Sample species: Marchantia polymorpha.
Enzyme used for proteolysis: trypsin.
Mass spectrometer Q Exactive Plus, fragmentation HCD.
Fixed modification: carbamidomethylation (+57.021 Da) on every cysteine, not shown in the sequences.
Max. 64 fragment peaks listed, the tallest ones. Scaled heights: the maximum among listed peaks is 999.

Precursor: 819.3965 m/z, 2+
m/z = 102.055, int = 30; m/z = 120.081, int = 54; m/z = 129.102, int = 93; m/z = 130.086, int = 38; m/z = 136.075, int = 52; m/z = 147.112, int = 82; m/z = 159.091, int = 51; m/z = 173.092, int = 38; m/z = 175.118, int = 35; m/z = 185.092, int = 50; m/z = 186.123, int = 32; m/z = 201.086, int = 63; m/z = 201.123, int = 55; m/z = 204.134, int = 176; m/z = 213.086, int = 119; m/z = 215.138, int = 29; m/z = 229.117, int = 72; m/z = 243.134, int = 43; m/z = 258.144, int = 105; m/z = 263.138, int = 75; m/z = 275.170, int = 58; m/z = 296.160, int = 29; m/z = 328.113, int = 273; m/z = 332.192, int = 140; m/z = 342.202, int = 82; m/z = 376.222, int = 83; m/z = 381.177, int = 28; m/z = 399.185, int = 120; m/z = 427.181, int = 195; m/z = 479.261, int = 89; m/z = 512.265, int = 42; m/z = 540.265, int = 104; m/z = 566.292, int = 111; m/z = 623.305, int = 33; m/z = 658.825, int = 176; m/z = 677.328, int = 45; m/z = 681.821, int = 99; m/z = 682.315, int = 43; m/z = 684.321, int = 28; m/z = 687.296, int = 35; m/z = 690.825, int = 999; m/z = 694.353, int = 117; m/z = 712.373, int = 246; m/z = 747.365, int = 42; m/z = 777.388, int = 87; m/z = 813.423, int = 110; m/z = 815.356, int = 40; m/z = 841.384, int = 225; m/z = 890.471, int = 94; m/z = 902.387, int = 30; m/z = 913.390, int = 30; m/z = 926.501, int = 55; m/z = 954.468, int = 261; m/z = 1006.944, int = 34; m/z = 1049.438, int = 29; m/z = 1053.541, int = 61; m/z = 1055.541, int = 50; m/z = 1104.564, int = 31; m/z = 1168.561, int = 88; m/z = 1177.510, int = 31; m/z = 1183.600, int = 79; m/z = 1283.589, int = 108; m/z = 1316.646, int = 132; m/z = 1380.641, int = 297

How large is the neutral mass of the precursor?
Take the m/z, subtract 1.00728, multiply what remains by 2, and you get 1636.778 Da.

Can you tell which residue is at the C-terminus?
Lysine, i.e. K.

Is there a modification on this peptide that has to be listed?
Modified: yes (oxidation on M9).

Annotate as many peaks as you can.
y1 (147.112), y2 (204.134), y3 (275.170), y4 (332.192), y5 (479.261), y6 (566.292), y7 (694.353), y8 (841.384), y9 (954.468), y10 (1053.541), y11 (1168.561), y12 (1283.589), y13 (1380.641), y13^2 (690.825), y14^2 (747.365), b3 (258.144), b7 (684.321), y1-H2O (129.102), y1-NH3 (130.086), y2-H2O (186.123), y7-NH3 (677.328), y8-CH4SO (777.388), y9-CH4SO (890.471), y11-CH4SO (1104.564), y13-CH4SO (1316.646), y13-CH4SO^2 (658.825), y13-H2O^2 (681.821), y13-NH3^2 (682.315), int. PD-CO (185.092), int. PD (213.086), int. PDD (328.113), int. PDDV (427.181), int. PDDVL (540.265), int. PDDVLM[Oxidation] (687.296), imm. F (120.081)

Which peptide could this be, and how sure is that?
{"SGIPDDVLM[Oxidation]QSFGAGK": "high, 99%"}
Likely also present: DIILGAEITPPSQQR, 2+, precursor 819.45. Ions: y1 (175.118), b2 (229.117), b3 (342.202), y6 (712.373), y7 (813.423), y8 (926.501), y9 (1055.541), y11 (1183.600)